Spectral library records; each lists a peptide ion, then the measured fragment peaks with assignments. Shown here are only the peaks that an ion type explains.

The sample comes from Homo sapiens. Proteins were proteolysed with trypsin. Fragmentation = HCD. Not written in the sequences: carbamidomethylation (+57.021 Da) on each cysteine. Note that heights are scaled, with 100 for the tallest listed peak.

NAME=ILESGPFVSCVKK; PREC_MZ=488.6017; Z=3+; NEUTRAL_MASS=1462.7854
Ion m/z  height (%)  Annotation
120.080  5  Imm-F
129.103  6  y1-H2O
130.087  2  y1-NH3
147.113  6  y1
199.180  80  a2
215.137  6  internal LE-CO
227.176  42  b2
243.132  6  internal LE
275.206  4  y2
356.218  2  b3
472.273  5  a5
482.591  10  p-H2O³⁺
482.767  10  y8²⁺
500.267  2  b5
511.279  10  y9²⁺
534.304  2  y4
554.795  32  y10²⁺
610.311  26  y11-H2O²⁺
619.317  100  y11²⁺
621.340  20  y5
666.849  3  y12-H2O²⁺
675.858  51  y12²⁺
720.402  5  y6
867.482  2  y7
964.527  3  y8
1021.550  2  y9
1108.576  3  y10
Confidence: 99%